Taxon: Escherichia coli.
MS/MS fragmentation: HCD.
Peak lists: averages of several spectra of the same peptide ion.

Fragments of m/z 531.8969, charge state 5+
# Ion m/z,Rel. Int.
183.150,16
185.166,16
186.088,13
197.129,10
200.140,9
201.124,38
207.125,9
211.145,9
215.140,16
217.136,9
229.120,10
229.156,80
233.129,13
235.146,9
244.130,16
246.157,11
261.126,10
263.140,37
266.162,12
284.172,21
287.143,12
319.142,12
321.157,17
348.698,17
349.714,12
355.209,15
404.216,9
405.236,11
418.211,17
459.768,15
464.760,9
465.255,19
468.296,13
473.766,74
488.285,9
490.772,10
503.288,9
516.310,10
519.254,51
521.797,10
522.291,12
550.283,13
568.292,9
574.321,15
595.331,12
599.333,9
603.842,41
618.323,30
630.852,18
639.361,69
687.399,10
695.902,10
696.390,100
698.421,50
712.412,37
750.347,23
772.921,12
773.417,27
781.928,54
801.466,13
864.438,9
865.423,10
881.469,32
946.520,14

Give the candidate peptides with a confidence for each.
1) QLRTNVPHIFAIGDIVGQPMLAHK | 0.99

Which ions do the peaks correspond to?
y2 = 284.172; y3 = 355.209; y4 = 468.296; y5 = 599.333; y6 = 696.390; y6++ = 348.698; y8 = 881.469; y9++ = 490.772; b6 = 712.412; b7++ = 405.236; b8 = 946.520; b8++ = 473.766; b10++ = 603.842; b11++ = 639.361; b12++ = 695.902; b14++ = 781.928; y2-H2O = 266.162; y7-NH3++ = 404.216; y8-NH3 = 864.438; b5-H2O = 595.331; b8-H2O++ = 464.760; b8-NH3++ = 465.255; b9-NH3++ = 521.797; b11-NH3++ = 630.852; b14-H2O++ = 772.921; b14-NH3++ = 773.417; int. GQ = 186.088; int. VP = 197.129; int. DI-CO = 201.124; int. DI = 229.120; int. PMLAH = 550.283; b9-NH3++ M+1 = 522.291

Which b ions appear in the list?
b6, b7, b8, b10, b11, b12 and b14.

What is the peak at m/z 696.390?
The ion at m/z 696.390 is y6, corresponding to the last 6 residues (PMLAHK), charge 1+.